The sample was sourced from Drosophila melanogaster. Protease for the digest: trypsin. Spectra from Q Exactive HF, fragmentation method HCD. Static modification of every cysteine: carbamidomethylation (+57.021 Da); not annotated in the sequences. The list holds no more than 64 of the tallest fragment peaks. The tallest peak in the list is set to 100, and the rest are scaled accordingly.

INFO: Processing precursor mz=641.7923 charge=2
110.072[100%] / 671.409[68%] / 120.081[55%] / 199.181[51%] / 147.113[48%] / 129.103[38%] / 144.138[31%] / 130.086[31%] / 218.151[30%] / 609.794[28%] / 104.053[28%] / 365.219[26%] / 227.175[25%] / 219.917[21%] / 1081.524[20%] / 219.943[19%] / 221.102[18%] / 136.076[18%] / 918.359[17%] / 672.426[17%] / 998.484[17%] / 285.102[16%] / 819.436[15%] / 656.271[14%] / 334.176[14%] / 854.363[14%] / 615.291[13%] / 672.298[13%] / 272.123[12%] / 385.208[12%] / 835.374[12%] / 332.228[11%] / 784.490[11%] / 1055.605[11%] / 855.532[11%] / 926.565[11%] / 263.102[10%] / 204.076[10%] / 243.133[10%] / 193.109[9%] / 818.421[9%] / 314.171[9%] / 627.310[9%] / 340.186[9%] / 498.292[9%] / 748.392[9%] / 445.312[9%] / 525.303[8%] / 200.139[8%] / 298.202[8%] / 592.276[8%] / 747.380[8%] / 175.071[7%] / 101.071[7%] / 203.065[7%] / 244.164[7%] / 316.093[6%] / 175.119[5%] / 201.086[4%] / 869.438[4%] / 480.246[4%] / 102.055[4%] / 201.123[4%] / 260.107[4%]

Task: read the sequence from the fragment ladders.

The 2+ precursor at m/z 641.7923 corresponds to a neutral mass of 1281.570 Da.

With water plus a proton (19.018) as the starting point, the y ladder from the C-terminus reads:
y1 147.113: +128.095 = K
y2 218.151: +71.038 = A
y3 365.219: +147.068 = F
y4 480.246: +115.027 = D
y5 627.310: +147.064 = F
y7 869.438: +242.128 = a gap that fits E + L/I, or K + N (order open)
y8 998.484: +129.046 = E
From the end of the y ladder to the whole peptide (MH+): 284.09 = a gap that fits H + M(+15.99) (order open)

b fragments, read from the N-terminus, starting with one proton (1.007):
b2 285.102: +284.095 = a gap that fits H + M(+15.99) (order open)
b 656.271: +371.169 = an open gap
b 918.359: +262.088 = a gap that fits D + F, or M + M (order open)
From the last b ion up to MH+ less water: 346.21 = an open gap

From these steps alone: {284.095}E{242.128}FDFAK.

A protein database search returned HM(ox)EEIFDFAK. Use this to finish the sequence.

HM(ox) accounts for the 284.095 gap (calc. 284.094).
EI accounts for the 242.128 gap (calc. 242.127).
The whole peptide comes to 1281.570 Da, against 1281.570 measured.

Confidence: secure, 99%
Annotation: 110.072 [imm. H], 120.081 [imm. F], 147.113 [y1], 129.103 [y1-H2O], 130.086 [y1-NH3], 218.151 [y2], 609.794 [prec-CH4SO 2+], 104.053 [imm. M], 365.219 [y3], 1081.524 [y9-CH4SO], 221.102 [b2-CH4SO], 918.359 [b7], 998.484 [y8], 285.102 [b2], 656.271 [b5], 854.363 [b7-CH4SO], 627.310 [y5], 200.139 [y2-H2O], 592.276 [b5-CH4SO], 869.438 [y7], 480.246 [y4], 102.055 [imm. E], 201.123 [y2-NH3]